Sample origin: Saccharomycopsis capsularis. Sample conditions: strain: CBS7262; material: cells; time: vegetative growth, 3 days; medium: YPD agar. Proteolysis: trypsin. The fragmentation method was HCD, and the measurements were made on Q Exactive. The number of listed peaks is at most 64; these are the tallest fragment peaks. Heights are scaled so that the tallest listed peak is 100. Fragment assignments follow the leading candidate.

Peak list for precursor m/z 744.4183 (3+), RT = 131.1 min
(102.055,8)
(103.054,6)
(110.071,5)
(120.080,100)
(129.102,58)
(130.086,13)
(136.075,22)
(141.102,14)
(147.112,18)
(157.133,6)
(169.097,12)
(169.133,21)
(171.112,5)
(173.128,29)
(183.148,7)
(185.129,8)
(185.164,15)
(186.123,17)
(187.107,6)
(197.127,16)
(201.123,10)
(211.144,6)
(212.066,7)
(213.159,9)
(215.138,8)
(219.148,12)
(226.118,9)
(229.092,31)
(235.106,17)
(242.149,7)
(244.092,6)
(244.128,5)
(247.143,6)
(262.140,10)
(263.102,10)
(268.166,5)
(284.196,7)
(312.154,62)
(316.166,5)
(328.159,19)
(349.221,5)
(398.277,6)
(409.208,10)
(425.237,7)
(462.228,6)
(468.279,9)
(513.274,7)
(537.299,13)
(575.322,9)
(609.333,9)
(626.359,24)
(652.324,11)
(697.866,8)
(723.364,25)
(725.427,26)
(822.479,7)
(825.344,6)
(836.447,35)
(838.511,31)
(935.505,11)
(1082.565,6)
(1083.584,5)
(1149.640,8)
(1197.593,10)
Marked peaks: 147.112 [y1]; 262.140 [y2]; 409.208 [y3]; 537.299 [y4]; 652.324 [y5]; 723.364 [y6]; 836.447 [y7]; 935.505 [y8]; 1197.593 [y10]; 229.092 [b2]; 328.159 [b3]; 513.274 [b4]; 626.359 [b5]; 725.427 [b6]; 838.511 [b7]; 468.279 [b8^2]; 1149.640 [b10]; 129.102 [y1-H2O]; 130.086 [y1-NH3]; 244.128 [y2-H2O]; 212.066 [b2-NH3]; 609.333 [b5-NH3]; 157.133 [IA-CO internal]; 169.133 [PV-CO internal]; 183.148 [LP-CO internal]; 185.129 [IA internal]; 185.164 [IV-CO internal]; 197.127 [PV internal]; 211.144 [LP internal]; 213.159 [IV internal]; 219.148 [FV-CO internal]; 235.106 [DF-CO internal]; 247.143 [FV internal]; 263.102 [DF internal]; 284.196 [VIA internal]; 312.154 [PVD internal]; 398.277 [VK(+57.02)I internal]; 425.237 [LPVD internal]; 120.080 [imm(F)]
Rank 1: NNVK(+57.02)IVLPVDFVIADKFDK
Confidence: probable
Also possible: none found
PTMs: carbamidomethylation on K4
Chemical formula: C104H167N25O29
Calculated mass: 2230.2362 Da
Error: -1.4 ppm
Bonds covered: 17 of 18
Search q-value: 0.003